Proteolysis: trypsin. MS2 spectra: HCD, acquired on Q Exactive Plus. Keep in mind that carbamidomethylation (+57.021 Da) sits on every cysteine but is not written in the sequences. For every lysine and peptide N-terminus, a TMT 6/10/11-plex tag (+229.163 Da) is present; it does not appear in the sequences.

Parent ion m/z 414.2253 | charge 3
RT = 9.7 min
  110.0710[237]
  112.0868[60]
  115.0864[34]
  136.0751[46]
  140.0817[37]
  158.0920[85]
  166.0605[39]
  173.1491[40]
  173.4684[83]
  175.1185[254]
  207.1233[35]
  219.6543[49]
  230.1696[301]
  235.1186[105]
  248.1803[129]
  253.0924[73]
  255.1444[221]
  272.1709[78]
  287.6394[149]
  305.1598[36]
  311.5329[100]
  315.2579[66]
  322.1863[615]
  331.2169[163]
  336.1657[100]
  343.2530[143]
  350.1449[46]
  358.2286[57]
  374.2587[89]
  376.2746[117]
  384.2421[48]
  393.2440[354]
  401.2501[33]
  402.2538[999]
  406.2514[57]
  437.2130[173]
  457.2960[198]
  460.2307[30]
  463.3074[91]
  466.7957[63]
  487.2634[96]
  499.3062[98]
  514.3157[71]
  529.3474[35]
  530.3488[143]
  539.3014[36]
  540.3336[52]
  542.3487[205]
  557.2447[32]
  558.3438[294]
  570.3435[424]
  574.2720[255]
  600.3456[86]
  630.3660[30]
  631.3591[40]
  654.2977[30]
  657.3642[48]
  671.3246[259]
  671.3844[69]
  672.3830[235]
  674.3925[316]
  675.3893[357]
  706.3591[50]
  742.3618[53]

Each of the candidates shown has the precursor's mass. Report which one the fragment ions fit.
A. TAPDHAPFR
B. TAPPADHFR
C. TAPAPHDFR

Best fit: C
Matched b and y ions per candidate: 6 for A, 8 for B and 12 for C.

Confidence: 0.99
Assignments: 110.07 = H immonium; 112.09 = R-17 immonium; 158.09 = y1-17; 175.12 = y1; 207.12 = int PH-28; 230.17 = intact tag; 235.12 = int PH; 253.09 = int HD; 287.64 = y4^2; 305.16 = y2-17; 322.19 = y2; 331.22 = b1; 336.17 = y5^2; 350.14 = int PHD; 374.26 = a2; 384.24 = b2-18; 402.25 = b2; 437.21 = y3; 499.31 = b3; 542.35 = a4; 557.24 = y4-17; 570.34 = b4; 574.27 = y4; 654.30 = y5-17; 671.32 = y5; 742.36 = y6